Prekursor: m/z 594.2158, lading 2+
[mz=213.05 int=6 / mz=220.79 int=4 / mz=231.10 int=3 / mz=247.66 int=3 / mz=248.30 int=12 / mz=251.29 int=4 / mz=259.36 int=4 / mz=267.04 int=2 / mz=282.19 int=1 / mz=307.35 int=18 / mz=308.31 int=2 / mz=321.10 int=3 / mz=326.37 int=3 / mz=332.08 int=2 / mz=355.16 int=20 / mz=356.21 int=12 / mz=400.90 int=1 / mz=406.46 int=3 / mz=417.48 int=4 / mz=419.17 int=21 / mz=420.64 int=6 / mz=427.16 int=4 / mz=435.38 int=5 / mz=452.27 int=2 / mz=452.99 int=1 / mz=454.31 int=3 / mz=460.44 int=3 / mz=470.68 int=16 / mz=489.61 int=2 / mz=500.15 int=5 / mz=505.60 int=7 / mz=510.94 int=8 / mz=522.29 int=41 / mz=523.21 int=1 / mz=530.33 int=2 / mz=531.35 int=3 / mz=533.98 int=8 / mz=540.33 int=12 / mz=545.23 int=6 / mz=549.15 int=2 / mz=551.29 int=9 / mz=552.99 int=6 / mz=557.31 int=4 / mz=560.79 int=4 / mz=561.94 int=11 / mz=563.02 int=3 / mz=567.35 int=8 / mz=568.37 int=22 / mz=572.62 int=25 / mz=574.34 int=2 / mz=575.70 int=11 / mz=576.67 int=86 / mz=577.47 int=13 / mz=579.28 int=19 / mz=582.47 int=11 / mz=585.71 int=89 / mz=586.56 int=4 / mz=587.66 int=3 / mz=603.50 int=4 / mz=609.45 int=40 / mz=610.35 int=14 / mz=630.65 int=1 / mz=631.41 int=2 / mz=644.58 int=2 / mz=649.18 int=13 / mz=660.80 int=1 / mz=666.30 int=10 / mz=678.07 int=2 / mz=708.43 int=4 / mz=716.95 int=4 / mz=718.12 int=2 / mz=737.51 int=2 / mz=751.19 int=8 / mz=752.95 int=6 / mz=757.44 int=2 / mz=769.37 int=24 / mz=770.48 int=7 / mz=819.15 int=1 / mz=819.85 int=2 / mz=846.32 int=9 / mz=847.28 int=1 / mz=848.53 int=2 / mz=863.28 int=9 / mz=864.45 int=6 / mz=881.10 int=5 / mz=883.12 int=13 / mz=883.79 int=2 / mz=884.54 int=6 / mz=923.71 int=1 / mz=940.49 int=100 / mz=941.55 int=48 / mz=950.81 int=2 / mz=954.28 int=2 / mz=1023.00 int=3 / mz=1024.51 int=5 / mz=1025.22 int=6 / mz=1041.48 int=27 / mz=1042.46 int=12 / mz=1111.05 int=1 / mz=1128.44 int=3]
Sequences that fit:
- SC[Carbamidomethyl]GNC[Carbamidomethyl]SSQC[Carbamidomethyl]K	firm, 99%
Elemental formula: C41H70N16O19S3
Calculated monoisotopic mass: 1186.4165 Da
Share of listed intensity explained: 52%
Cleavages seen: 7 of 9
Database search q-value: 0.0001
Ion assignments:
b2+ 248.30
y2+ 307.35
b4+ 419.17
y3+ 435.38
y8++ 470.68
y4+ 522.29
y4+ 13C 523.21
b5+ 579.28
p-H2O++ 585.71
y5+ 609.45
y5+ 13C 610.35
b6-NH3+ 649.18
b6+ 666.30
y6+ 769.37
y6+ 13C 770.48
b8-H2O+ 863.28
y8+ 940.49
y8+ 13C 941.55
b9-NH3+ 1024.51
b9+ 1041.48
b9+ 13C 1042.46

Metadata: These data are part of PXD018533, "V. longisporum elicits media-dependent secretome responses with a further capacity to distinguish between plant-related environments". The sample is from Verticillium longisporum. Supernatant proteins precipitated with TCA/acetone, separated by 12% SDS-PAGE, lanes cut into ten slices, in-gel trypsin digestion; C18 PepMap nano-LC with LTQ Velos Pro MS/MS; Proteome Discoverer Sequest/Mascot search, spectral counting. Sample conditions: strain: Vl43; material: culture supernatant (exoproteome); medium: simulated xylem medium; time: 4 days in test medium after 4 days pre-culture. The proteins were cleaved with trypsin. The instrument was LTQ Orbitrap Velos, and the fragmentation method was CID. Fragment masses are of low resolution, good to about 0.5 m/z.